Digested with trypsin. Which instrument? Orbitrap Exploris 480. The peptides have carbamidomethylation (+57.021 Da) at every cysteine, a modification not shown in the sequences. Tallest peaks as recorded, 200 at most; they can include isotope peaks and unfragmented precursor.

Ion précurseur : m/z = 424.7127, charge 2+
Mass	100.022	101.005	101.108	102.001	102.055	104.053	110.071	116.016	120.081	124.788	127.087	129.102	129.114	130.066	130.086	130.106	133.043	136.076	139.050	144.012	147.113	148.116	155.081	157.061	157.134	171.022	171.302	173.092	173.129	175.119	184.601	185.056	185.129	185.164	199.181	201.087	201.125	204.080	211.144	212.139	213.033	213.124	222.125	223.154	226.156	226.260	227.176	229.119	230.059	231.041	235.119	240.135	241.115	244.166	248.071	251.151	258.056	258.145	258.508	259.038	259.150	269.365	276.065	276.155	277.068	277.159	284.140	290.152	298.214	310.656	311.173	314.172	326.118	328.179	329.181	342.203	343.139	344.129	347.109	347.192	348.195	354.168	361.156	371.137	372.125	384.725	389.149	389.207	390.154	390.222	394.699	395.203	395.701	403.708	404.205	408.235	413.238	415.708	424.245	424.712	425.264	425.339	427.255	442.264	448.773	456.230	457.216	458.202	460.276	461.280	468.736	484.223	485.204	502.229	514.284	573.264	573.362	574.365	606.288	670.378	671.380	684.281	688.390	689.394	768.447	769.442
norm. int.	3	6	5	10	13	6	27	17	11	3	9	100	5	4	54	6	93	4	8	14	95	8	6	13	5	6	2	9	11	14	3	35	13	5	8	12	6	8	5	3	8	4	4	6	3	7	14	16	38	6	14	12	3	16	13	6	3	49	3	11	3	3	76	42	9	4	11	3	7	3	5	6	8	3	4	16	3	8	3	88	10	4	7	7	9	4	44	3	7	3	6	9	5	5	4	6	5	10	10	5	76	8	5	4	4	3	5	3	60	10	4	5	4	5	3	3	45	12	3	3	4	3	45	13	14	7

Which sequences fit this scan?
CN[+0.9840]LLAEK - secure, 99%

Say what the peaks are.
147.113 y1+ +K, 276.155 y2+ +E, 347.192 y3+ +A, 460.276 y4+ +L, 573.362 y5+ +L, 688.390 y6+ +N[+0.9840], 276.065 b2+ +CN[+0.9840], 389.149 b3+ +L, 502.229 b4+ +L, 573.264 b5+ +A, 129.102 y1-H2O+, 130.086 y1-NH3+, 258.145 y2-H2O+, 329.181 y3-H2O+, 442.264 y4-H2O+, 222.125 y4-NH3++, 670.378 y6-H2O+, 258.056 b2-H2O+, 259.038 b2-NH3+, 371.137 b3-H2O+, 372.125 b3-NH3+, 484.223 b4-H2O+, 485.204 b4-NH3+, 133.043 a1+, 248.071 a2+, 361.156 a3+, 415.708 prec-H2O++, 424.712 prec++, 157.134 internal-LA-CO, 173.092 internal-AE-CO, 185.129 internal-LA, 199.181 internal-LL-CO, 201.087 internal-AE, 201.125 internal-N[+0.9840]L-CO, 227.176 internal-LL, 229.119 internal-N[+0.9840]L, 298.214 internal-LLA, 314.172 internal-LAE, 342.203 internal-N[+0.9840]LL, 413.238 internal-N[+0.9840]LLA, 427.255 internal-LLAE, 101.108 imm K, 102.055 imm E, 148.116 y1+ isotope, 259.150 y2-H2O+ isotope, 277.068 b2+ isotope, 277.159 y2+ isotope, 348.195 y3+ isotope, 390.154 b3+ isotope, 461.280 y4+ isotope, 574.365 y5+ isotope, 689.394 y6+ isotope